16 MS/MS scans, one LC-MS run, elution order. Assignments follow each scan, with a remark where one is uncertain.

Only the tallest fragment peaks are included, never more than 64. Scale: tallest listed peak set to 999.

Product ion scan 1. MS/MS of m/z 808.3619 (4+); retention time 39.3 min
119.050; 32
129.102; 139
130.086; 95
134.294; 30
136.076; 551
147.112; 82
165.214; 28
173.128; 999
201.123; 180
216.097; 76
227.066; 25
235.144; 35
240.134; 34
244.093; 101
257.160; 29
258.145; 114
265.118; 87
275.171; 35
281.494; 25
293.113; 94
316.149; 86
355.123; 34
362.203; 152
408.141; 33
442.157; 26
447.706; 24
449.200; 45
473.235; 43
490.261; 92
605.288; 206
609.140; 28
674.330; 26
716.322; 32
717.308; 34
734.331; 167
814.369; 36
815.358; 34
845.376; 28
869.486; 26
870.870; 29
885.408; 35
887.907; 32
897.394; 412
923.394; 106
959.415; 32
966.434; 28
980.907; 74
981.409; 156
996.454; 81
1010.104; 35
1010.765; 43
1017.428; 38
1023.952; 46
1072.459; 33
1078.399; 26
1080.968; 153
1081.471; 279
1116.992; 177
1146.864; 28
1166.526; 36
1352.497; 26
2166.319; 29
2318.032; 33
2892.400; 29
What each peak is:
y1	147.112
y2	275.171
y3	362.203
y4	490.261
y5	605.288
y6	734.331
y7	897.394
y7(2+)	449.200
y8	996.454
y27(3+)	1010.104
b2	201.123
b3	316.149
b16(2+)	845.376
b18(2+)	966.434
b19(2+)	1023.952
b20(2+)	1081.471
b22(2+)	1166.526
y1-H2O	129.102
y1-NH3	130.086
y2-H2O	257.160
y2-NH3	258.145
y4-NH3	473.235
y6-H2O	716.322
y6-NH3	717.308
b20-H2O(2+)	1072.459
a2	173.128
internal-QS	216.097
internal-DQ	244.093
internal-YE-CO	265.118
internal-YE	293.113
internal-YED	408.141
Imm-Y	136.076
Best match: SLDSEGTRAGEEDRGQ(deam)LEDDAVYEDQSQK picked at isotope +2
Reliability: fairly high, 90%
Monoisotopic mass: 3227.3974 Da | Intensity explained: 75% | Precursor neutral mass: 3229.418 Da (M+2 peak)

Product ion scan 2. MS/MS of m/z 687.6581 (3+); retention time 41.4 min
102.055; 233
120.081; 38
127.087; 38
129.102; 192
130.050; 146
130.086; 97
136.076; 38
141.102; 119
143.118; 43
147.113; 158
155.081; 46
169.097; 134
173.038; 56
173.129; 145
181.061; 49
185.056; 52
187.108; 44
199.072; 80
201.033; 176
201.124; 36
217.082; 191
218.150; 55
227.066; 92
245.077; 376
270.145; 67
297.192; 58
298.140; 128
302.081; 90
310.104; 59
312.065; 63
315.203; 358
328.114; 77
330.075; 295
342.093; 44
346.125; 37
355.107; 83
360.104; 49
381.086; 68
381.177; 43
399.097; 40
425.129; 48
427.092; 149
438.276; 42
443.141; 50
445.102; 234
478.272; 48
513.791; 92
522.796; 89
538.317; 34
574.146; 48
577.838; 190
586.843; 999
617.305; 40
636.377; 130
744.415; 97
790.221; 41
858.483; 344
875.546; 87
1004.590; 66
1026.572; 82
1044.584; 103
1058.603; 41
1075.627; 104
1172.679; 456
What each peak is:
y1	147.113
y2	218.150
y3	315.203
y7	875.546
y7(2+)	438.276
y8	1004.590
y9	1075.627
y9(2+)	538.317
y10	1172.679
y10(2+)	586.843
y11(2+)	636.377
y13(2+)	744.415
b2	201.033
b3	330.075
b4	445.102
b5	574.146
b7	790.221
y1-H2O	129.102
y1-NH3	130.086
y2-NH3	201.124
y3-H2O	297.192
y9-NH3	1058.603
y10-H2O(2+)	577.838
b3-H2O	312.065
b4-H2O	427.092
a2	173.038
a3	302.081
internal-PA-CO	141.102
internal-PA	169.097
internal-DT-H2O	199.072
internal-DT	217.082
internal-ED-H2O	227.066
internal-ED	245.077
internal-PAE	298.140
internal-EDT-H2O	328.114
internal-DED-H2O	342.093
internal-EDT	346.125
internal-DED	360.104
internal-PAEYR	617.305
Imm-E	102.055
Imm-Y	136.076
Best match: C(pyrocam)GEDEDTVPAEYRLKPAK
Reliability: medium, 75%
Precursor neutral mass: 2059.952 Da

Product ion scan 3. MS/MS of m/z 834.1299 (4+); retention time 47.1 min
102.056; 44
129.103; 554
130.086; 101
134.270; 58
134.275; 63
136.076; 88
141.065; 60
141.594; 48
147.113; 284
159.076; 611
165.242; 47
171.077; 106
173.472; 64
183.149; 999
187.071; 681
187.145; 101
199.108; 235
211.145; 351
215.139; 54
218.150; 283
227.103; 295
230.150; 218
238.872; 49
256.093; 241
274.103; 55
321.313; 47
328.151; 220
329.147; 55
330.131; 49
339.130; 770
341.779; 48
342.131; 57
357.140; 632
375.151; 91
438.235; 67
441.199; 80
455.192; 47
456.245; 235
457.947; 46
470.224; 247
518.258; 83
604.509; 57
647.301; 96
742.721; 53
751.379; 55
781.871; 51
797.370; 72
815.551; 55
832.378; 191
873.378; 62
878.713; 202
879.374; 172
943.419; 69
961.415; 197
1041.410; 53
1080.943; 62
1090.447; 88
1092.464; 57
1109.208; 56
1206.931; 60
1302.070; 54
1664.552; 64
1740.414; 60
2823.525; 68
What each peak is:
y1	147.113
y2	218.150
y5	518.258
y6	647.301
y8	832.378
y9	961.415
y10	1092.464
y23(3+)	878.713
b2	187.071
b3	274.103
b4	375.151
y1-H2O	129.103
y1-NH3	130.086
y9-H2O	943.419
y19-H2O(2+)	1080.943
b3-H2O	256.093
b4-H2O	357.140
b5-H2O	470.224
a2	159.076
internal-IP-CO	183.149
internal-TI-CO	187.145
internal-PE-CO	199.108
internal-IP	211.145
internal-TI	215.139
internal-PE	227.103
internal-TK	230.150
internal-PET	328.151
internal-PED	342.131
internal-PEDV	441.199
internal-PETK	456.245
Imm-E	102.056
Best match: DASTIPIPETKPEDVKDEC(cam)NMENAENGEAK picked at isotope +2
Reliability: medium, 80%
Could also be: DASTIPIPETKPEDVKDEC(cam)N(deam)MENAENGEAK picked at isotope +1, very low, 10%
Deamidation and a 13C precursor both add about 1 Da.
Precursor neutral mass: 3332.490 Da (M+2 peak)

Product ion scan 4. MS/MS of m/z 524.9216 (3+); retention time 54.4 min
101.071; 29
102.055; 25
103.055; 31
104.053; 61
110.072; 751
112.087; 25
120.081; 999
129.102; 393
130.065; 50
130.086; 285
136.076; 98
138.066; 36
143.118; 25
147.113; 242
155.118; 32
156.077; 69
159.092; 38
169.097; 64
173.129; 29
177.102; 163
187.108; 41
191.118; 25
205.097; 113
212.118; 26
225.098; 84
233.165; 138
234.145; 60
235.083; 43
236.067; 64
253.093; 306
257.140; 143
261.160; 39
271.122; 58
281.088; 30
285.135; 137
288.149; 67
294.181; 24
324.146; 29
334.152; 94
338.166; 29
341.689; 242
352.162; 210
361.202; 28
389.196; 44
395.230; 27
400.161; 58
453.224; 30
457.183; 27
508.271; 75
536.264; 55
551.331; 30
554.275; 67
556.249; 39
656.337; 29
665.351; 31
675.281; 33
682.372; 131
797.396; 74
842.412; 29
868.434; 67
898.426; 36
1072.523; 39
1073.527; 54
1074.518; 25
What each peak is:
y1	147.113
y2	294.181
y3	395.230
y4	551.331
y5	682.372
y5(2+)	341.689
y6	797.396
y7	868.434
y9	1072.523
b3	352.162
b5	556.249
y1-H2O	129.102
y1-NH3	130.086
y5-NH3	665.351
b3-H2O	334.152
a2	187.108
internal-FG-CO	177.102
internal-FG	205.097
internal-DH-CO	225.098
internal-DH	253.093
internal-HF-CO	257.140
internal-HF	285.135
internal-MR	288.149
internal-MRT	389.196
internal-DHF	400.161
internal-DHFG	457.183
internal-MRTF	536.264
Imm-M	104.053
Imm-H	110.072
Imm-R-NH3	112.087
Imm-F	120.081
y9+i	1073.527
Best match: VDHFGFADMRTFK picked at isotope +2
Reliability: high, 99%
Monoisotopic mass: 1569.7398 Da | Intensity explained: 78% | Precursor neutral mass: 1571.743 Da (M+2 peak)

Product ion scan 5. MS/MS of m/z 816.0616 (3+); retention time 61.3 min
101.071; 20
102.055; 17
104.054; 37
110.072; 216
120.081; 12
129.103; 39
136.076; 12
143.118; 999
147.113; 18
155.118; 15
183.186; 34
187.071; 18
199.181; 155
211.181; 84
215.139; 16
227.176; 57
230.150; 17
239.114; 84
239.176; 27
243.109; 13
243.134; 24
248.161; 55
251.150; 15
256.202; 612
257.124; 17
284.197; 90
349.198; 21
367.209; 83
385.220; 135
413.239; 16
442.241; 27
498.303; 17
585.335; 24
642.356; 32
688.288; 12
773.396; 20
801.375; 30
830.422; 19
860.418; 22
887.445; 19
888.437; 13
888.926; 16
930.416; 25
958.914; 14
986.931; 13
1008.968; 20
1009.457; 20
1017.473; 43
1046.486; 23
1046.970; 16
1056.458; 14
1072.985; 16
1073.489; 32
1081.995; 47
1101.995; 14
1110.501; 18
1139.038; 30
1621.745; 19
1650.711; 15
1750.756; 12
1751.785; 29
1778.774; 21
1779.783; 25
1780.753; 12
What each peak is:
y1	147.113
y2	248.161
y3	385.220
y4	498.303
y5	585.335
y7	830.422
y18(2+)	1017.473
y19(2+)	1081.995
b2	284.197
b3	413.239
y1-H2O	129.103
y2-H2O	230.150
y3-H2O	367.209
y18-NH3(2+)	1008.968
y19-H2O(2+)	1072.985
y19-NH3(2+)	1073.489
a1	143.118
a2	256.202
internal-EG	187.071
internal-LE-CO	215.139
internal-HT	239.114
internal-QN	243.109
internal-LE	243.134
internal-IH	251.150
Imm-Q	101.071
Imm-E	102.055
Imm-M	104.054
Imm-H	110.072
Best match: (cam)-LLEGEESRLESGMQNMSIHTK
Reliability: low, 55%
Could also be: LLEGEESRLESGMQNM(cam)SIHTK, very low, 10%
The peaks do not settle the modification site.
Precursor neutral mass: 2445.163 Da

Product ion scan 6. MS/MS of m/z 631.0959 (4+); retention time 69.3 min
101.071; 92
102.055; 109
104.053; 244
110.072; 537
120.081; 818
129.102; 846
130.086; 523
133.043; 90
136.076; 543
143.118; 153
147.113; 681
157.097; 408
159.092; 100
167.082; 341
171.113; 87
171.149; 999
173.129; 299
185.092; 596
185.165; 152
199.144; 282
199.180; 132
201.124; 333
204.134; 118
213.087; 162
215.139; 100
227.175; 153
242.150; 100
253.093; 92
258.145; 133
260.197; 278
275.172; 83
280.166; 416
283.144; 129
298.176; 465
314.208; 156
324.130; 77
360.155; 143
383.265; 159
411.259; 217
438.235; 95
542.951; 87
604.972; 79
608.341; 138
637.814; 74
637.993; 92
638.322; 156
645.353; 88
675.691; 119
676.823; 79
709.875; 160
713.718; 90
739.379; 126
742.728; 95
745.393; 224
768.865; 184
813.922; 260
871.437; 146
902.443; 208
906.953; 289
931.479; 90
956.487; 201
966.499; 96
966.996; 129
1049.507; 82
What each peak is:
y1	147.113
y2	260.197
y14(2+)	645.353
y15(2+)	709.875
y16(2+)	745.393
y17(2+)	813.922
y17(3+)	542.951
y18(2+)	871.437
y19(2+)	906.953
y19(3+)	604.972
y20(2+)	956.487
y20(3+)	637.993
y21(3+)	675.691
b2	199.144
y1-H2O	129.102
y1-NH3	130.086
a2	171.149
internal-SAV	258.145
internal-PSL-H2O	280.166
internal-PSL	298.176
internal-SLL	314.208
internal-ADH	324.130
internal-PSLL	411.259
Imm-E	102.055
Imm-M	104.053
Imm-H	110.072
y20(3+)+i	638.322
Best match: VVPSLLVADHAESSAVRGGVGGAMLK picked at isotope +1
Reliability: fairly high, 90%
Monoisotopic mass: 2519.3530 Da | Intensity explained: 53% | Precursor neutral mass: 2520.354 Da (M+1 peak)

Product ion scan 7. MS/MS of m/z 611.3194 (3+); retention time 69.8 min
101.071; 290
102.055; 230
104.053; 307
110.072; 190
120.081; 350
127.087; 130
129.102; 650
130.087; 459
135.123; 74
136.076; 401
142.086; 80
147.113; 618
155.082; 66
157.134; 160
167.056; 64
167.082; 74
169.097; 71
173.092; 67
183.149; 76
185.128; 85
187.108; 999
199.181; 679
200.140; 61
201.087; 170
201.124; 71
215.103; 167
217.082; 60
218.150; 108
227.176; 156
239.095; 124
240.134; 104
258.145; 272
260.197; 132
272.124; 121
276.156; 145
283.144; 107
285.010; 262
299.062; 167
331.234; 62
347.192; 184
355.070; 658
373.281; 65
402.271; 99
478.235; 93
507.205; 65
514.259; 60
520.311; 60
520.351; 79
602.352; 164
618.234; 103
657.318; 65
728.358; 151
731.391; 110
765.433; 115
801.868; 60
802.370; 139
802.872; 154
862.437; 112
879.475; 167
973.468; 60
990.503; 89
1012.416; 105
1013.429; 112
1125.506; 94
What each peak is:
y1	147.113
y2	218.150
y3	331.234
y4	402.271
y6	602.352
y7	731.391
y8	862.437
y9	990.503
b2	215.103
b6	657.318
b7	728.358
y1-H2O	129.102
y1-NH3	130.087
y2-H2O	200.140
y2-NH3	201.124
y9-NH3	973.468
a2	187.108
internal-AEA	272.124
Imm-Q	101.071
Imm-E	102.055
Imm-M	104.053
Best match: DVNKAEALQMEAEALAK picked at isotope +1
Reliability: fairly high, 90%
Monoisotopic mass: 1829.9193 Da | Intensity explained: 43% | Precursor neutral mass: 1830.936 Da (M+1 peak)

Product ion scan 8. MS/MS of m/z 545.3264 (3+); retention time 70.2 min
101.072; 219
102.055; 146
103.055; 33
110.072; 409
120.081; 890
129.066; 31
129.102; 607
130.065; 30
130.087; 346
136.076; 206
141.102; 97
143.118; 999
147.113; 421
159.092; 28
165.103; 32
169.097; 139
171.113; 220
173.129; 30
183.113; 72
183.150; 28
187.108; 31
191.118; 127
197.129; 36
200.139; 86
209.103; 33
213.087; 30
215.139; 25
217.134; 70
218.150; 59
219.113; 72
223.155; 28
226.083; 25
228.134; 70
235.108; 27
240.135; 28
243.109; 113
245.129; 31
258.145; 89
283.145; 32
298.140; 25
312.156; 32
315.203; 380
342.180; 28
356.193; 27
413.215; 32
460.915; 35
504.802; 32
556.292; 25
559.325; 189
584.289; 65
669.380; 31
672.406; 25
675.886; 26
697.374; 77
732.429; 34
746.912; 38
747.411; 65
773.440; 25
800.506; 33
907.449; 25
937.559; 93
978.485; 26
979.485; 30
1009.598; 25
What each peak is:
y1	147.113
y2	218.150
y3	315.203
y5	559.325
y6	672.406
y7	800.506
y8	937.559
y9(2+)	504.802
b2	171.113
y1-H2O	129.102
y1-NH3	130.087
y2-H2O	200.139
a2	143.118
internal-PA-CO	141.102
internal-PA	169.097
internal-AH	209.103
internal-PF-CO	217.134
internal-LN	228.134
internal-NQ	243.109
internal-PF	245.129
internal-NQV	342.180
internal-LNQ	356.193
internal-NQVA	413.215
Imm-Q	101.072
Imm-H	110.072
Imm-F	120.081
Best match: GILNQVAHKLPFPAK picked at isotope +1
Reliability: fairly high, 95%
Monoisotopic mass: 1631.9511 Da | Intensity explained: 76% | Precursor neutral mass: 1632.957 Da (M+1 peak)

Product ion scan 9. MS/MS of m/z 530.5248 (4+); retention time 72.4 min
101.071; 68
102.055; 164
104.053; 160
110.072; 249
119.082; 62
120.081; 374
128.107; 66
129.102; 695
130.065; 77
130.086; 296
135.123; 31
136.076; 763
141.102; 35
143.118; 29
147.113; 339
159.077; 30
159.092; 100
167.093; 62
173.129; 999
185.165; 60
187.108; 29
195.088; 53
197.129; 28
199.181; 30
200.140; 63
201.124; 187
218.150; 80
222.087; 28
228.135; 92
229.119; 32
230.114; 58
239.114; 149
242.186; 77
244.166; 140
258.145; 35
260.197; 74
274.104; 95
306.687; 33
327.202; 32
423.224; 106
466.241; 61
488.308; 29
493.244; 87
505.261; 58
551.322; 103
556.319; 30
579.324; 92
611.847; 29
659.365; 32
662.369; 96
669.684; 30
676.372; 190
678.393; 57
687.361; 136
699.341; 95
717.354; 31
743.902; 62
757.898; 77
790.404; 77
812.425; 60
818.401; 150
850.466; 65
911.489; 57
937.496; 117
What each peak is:
y1	147.113
y3	423.224
y4	551.322
y7	850.466
y8	937.496
b2	201.124
y1-H2O	129.102
y1-NH3	130.086
y2-H2O	258.145
a2	173.129
internal-QV-CO	200.140
internal-QV	228.135
internal-TQ	230.114
internal-LK	242.186
internal-SGE	274.104
Imm-Q	101.071
Imm-E	102.055
Imm-M	104.053
Imm-F	120.081
Imm-Y	136.076
Best match: SLTQVRAMMYSGELKFEK picked at isotope +1
Reliability: fairly high, 90%
Monoisotopic mass: 2117.0649 Da | Intensity explained: 61% | Precursor neutral mass: 2118.070 Da (M+1 peak)

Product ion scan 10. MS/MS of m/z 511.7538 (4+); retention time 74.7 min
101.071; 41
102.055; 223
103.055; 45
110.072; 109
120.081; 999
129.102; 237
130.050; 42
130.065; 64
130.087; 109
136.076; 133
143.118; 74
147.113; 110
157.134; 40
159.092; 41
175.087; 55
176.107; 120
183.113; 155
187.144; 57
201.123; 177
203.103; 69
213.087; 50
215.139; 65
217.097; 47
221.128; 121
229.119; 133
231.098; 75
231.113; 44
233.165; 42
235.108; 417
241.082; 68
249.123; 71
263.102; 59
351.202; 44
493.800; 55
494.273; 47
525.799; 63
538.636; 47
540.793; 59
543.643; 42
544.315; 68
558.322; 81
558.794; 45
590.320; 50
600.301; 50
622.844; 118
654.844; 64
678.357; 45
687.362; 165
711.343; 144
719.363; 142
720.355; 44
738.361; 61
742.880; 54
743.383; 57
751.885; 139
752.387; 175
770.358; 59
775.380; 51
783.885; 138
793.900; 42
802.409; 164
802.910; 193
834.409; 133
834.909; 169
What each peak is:
y1	147.113
y8(2+)	525.799
y9(2+)	590.320
y10(2+)	654.844
y11(2+)	719.363
y12(2+)	783.885
y13(2+)	834.409
b2	229.119
y1-H2O	129.102
y1-NH3	130.087
y8-CH4SO(2+)	493.800
y9-CH4SO(2+)	558.322
y10-CH4SO(2+)	622.844
y11-CH4SO(2+)	687.362
y12-CH4SO(2+)	751.885
y13-CH4SO(2+)	802.409
a2	201.123
Imm-E	102.055
Imm-F	120.081
y12-CH4SO(2+)+i	752.387
y13-CH4SO(2+)+i	802.910
y13(2+)+i	834.909
Best match: LDFTEEEELLSRRM(ox)MK picked at isotope +1
Reliability: low, 50%
Could also be: LDFTEEEELLSRRMM(ox)K picked at isotope +1, low, 50%
The peaks do not settle the modification site.
Precursor neutral mass: 2042.986 Da (M+1 peak)

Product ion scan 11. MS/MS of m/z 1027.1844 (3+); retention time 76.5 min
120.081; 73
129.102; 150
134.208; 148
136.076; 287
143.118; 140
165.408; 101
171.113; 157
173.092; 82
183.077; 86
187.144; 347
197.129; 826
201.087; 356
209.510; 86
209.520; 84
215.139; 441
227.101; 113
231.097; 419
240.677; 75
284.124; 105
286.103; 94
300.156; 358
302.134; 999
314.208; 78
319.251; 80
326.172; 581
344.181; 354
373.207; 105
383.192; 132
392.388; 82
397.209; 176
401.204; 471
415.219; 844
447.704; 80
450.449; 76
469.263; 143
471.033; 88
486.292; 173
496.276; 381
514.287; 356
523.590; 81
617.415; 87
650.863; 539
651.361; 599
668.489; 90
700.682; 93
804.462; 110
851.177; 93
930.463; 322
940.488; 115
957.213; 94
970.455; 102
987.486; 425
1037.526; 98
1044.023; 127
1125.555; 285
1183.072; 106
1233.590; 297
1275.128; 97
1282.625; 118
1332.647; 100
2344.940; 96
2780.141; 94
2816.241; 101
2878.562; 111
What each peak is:
y12(2+)	650.863
y18(2+)	930.463
y19(2+)	987.486
y20(2+)	1044.023
y21(2+)	1125.555
y22(2+)	1183.072
y23(2+)	1233.590
y25(2+)	1332.647
b2	215.139
b3	344.181
b4	415.219
b5	514.287
y1-H2O	129.102
b2-H2O	197.129
b3-H2O	326.172
b4-H2O	397.209
b5-H2O	496.276
a2	187.144
a5	486.292
internal-AV-CO	143.118
internal-AV	171.113
internal-EA-CO	173.092
internal-EA-H2O	183.077
internal-EA	201.087
internal-TE	231.097
internal-TEA-H2O	284.124
internal-EAV	300.156
internal-TEA	302.134
internal-TEAV	401.204
Imm-Y	136.076
y12(2+)+i	651.361
Best match: LTEAVVTDYLNSGNAN(deam)DAVSGVREMRAPK picked at isotope +1
Reliability: low, 50%
Could also be: LTEAVVTDYLNSGN(deam)ANDAVSGVREMRAPK picked at isotope +1, low, 40%
Precursor neutral mass: 3078.531 Da (M+1 peak)

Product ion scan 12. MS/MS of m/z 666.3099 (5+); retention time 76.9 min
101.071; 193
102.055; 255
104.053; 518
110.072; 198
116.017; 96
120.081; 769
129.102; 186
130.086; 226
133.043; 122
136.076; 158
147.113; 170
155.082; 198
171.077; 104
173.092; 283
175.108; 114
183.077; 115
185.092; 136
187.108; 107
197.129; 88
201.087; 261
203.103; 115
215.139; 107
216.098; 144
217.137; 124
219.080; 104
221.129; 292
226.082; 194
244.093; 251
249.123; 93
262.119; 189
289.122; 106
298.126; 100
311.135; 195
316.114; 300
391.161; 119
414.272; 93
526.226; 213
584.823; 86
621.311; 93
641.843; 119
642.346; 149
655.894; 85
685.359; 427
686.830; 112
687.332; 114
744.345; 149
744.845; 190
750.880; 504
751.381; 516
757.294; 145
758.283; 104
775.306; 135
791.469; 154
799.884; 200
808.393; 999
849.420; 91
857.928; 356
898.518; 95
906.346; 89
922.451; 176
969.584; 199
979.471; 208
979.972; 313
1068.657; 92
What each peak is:
y1	147.113
y9(2+)	584.823
y10(2+)	641.843
y11(2+)	685.359
y12(2+)	750.880
y13(2+)	808.393
y14(2+)	857.928
y15(2+)	922.451
y16(2+)	979.471
b2	201.087
b7	775.306
b8	906.346
y1-H2O	129.102
y1-NH3	130.086
y13-NH3(2+)	799.884
y14-NH3(2+)	849.420
b2-H2O	183.077
b3-H2O	311.135
b5-H2O	526.226
b7-H2O	757.294
b7-NH3	758.283
a1	102.055
a2	173.092
internal-TT-CO	175.108
internal-TT-H2O	185.092
internal-LT-H2O	197.129
internal-TT	203.103
internal-LT	215.139
internal-NT	216.098
internal-MS	219.080
internal-TF-CO	221.129
internal-NE-H2O	226.082
internal-NE	244.093
internal-TF	249.123
internal-FN	262.119
internal-FNE	391.161
Imm-Q	101.071
Imm-M	104.053
Imm-H	110.072
Imm-F	120.081
Imm-C(cam)	133.043
y10(2+)+i	642.346
y12(2+)+i	751.381
y16(2+)+i	979.972
Best match: EAQNTC(cam)AMLTTFNEVDMSNIQEMRARHK picked at isotope +2
Reliability: fairly high, 85%
Monoisotopic mass: 3324.5108 Da | Intensity explained: 79% | Precursor neutral mass: 3326.513 Da (M+2 peak)

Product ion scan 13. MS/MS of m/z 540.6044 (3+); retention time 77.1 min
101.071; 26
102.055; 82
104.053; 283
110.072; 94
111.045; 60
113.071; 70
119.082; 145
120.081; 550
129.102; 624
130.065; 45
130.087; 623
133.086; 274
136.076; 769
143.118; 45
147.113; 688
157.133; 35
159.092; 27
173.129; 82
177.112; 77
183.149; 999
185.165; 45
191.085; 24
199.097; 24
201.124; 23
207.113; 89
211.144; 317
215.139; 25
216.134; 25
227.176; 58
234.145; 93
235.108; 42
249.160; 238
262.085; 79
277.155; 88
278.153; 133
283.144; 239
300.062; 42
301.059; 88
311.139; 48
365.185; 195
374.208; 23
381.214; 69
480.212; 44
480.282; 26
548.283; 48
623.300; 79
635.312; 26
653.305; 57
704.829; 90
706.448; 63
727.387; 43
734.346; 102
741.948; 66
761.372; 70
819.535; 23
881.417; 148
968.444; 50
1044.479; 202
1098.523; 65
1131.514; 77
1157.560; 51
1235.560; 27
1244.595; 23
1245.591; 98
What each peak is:
y1	147.113
y2	278.153
y3	365.185
y4	480.212
y9	1098.523
y10	1245.591
y10(2+)	623.300
y11(2+)	704.829
y12(2+)	761.372
b2	211.144
b3	374.208
y1-H2O	129.102
y1-NH3	130.087
a2	183.149
internal-LY-CO	249.160
internal-LY	277.155
internal-YF-CO	283.144
internal-YF	311.139
internal-DRLY	548.283
Imm-M	104.053
Imm-F	120.081
Imm-Y	136.076
Best match: PLYFADRLYDSMK picked at isotope +1
Reliability: fairly high, 90%
Monoisotopic mass: 1617.7861 Da | Intensity explained: 69% | Precursor neutral mass: 1618.791 Da (M+1 peak)

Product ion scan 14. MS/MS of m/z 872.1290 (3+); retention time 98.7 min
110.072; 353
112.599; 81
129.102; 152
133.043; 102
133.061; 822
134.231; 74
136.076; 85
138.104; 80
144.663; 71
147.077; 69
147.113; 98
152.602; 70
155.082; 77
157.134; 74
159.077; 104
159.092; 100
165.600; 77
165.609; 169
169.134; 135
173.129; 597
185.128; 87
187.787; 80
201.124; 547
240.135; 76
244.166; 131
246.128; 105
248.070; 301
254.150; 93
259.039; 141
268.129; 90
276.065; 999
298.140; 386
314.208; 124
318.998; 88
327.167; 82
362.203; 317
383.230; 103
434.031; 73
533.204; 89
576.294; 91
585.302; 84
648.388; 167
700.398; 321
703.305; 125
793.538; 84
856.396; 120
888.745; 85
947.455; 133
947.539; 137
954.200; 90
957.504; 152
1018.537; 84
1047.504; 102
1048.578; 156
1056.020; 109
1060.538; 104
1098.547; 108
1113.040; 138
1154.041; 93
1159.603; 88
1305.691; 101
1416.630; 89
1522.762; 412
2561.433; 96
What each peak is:
y1	147.113
y3	362.203
y7	700.398
y9	947.455
y10	1060.538
b2	201.124
b3	314.208
b17(2+)	957.504
y1-H2O	129.102
a2	173.129
internal-PAA	240.135
internal-PEA	298.140
internal-SPAA	327.167
Imm-C(cam)	133.043
Best match: TVIASILERC(cam)PEAIIC(cam)SPAAVNTK picked at isotope +1
Reliability: fairly high, 90%
Monoisotopic mass: 2612.3666 Da | Intensity explained: 30% | Precursor neutral mass: 2613.365 Da (M+1 peak)

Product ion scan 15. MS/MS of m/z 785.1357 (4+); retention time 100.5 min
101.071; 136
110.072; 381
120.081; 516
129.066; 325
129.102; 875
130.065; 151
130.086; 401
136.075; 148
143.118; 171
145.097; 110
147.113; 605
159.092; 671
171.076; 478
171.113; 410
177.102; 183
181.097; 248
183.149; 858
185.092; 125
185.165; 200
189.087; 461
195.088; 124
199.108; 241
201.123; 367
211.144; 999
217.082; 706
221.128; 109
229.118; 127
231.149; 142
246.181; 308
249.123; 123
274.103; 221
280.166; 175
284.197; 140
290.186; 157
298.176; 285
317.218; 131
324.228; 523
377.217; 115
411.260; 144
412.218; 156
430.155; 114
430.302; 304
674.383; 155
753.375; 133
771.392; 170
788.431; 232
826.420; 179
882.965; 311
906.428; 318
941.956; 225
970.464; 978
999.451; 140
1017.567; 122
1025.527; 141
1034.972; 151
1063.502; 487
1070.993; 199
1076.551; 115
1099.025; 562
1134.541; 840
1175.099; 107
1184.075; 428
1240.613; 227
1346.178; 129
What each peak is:
y1	147.113
y13(2+)	826.420
y14(2+)	906.428
y15(2+)	941.956
y16(2+)	970.464
y17(2+)	1063.502
y18(2+)	1099.025
y19(2+)	1134.541
y20(2+)	1184.075
y21(2+)	1240.613
b2	217.082
b3	274.103
b8	771.392
y1-H2O	129.102
y1-NH3	130.086
b5-H2O	430.155
b8-H2O	753.375
a2	189.087
internal-GA	129.066
internal-VA-CO	143.118
internal-VA	171.113
internal-PL-CO	183.149
internal-SP	185.092
internal-PL	211.144
internal-SPL-H2O	280.166
internal-LVA	284.197
internal-SPL	298.176
internal-PLL	324.228
internal-SPLL	411.260
Imm-Q	101.071
Imm-F	120.081
Imm-W	159.092
Best match: TN(deam)GSSPLLVAAWGAC(cam)TLTREC(cam)NRQAFQK
Reliability: fairly high, 85%
Monoisotopic mass: 3136.5182 Da | Intensity explained: 69% | Precursor neutral mass: 3136.514 Da

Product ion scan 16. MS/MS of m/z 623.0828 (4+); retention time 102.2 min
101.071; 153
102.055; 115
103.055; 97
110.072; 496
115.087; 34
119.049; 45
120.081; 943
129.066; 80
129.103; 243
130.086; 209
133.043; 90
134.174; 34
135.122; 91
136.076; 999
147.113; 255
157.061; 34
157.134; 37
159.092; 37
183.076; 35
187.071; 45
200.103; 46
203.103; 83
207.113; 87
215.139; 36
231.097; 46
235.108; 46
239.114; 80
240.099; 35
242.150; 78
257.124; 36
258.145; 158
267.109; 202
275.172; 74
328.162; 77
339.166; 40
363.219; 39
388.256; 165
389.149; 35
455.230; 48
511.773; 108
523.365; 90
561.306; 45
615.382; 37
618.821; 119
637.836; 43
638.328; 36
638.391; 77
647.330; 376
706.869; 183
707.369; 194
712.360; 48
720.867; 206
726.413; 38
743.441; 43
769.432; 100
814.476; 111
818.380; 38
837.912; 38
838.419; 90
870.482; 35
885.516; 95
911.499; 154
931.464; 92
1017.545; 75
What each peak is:
y1	147.113
y2	275.172
y3	388.256
y5	615.382
y6	743.441
y7	814.476
y8	885.516
b2	267.109
b9(2+)	455.230
b10(2+)	511.773
b11(2+)	561.306
b12(2+)	618.821
b13(2+)	647.330
b14(2+)	720.867
b16(2+)	837.912
y1-H2O	129.103
y1-NH3	130.086
y2-NH3	258.145
y6-NH3	726.413
b13-H2O(2+)	638.328
a2	239.114
internal-EG	187.071
internal-AQ	200.103
internal-YA-CO	207.113
internal-TL	215.139
internal-YA	235.108
internal-LQ	242.150
internal-QQ	257.124
internal-AQQ	328.162
Imm-Q	101.071
Imm-E	102.055
Imm-H	110.072
Imm-F	120.081
Imm-Y	136.076
b16(2+)+i	838.419
Best match: HEGTGGRTLLVDGFYAAQQVLQK picked at isotope +1
Reliability: high, 99%
Monoisotopic mass: 2487.2870 Da | Intensity explained: 75% | Precursor neutral mass: 2488.302 Da (M+1 peak)

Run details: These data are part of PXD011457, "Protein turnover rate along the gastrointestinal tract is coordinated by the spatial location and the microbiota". Species: Mus musculus. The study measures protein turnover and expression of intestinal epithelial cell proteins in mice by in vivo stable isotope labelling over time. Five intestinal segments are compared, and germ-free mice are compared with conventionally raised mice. Sample details: fraction: SAX fraction pH 3. Proteolytic enzyme: trypsin. Dissociation method: HCD.